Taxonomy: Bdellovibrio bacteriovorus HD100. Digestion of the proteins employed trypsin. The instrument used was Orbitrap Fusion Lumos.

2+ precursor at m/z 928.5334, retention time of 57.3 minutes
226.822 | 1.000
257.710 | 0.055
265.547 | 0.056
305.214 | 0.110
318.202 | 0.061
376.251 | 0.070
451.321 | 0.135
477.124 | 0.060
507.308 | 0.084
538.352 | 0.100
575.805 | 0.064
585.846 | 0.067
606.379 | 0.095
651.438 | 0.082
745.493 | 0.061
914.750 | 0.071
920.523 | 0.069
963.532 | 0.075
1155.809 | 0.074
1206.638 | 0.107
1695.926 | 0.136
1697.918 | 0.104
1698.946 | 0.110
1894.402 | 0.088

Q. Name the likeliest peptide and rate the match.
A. [+304.2071]-TTVEEVNQLSK[+304.2071], probability 0.99

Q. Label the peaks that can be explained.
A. 305.214 -> cleaved tag; 451.321 -> y1; 507.308 -> b2; 538.352 -> y2; 606.379 -> b3; 651.438 -> y3; 963.532 -> b6

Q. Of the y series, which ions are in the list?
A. y1, y2 and y3.

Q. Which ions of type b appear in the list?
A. b2, b3 and b6.

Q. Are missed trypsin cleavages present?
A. Missed cleavages: none.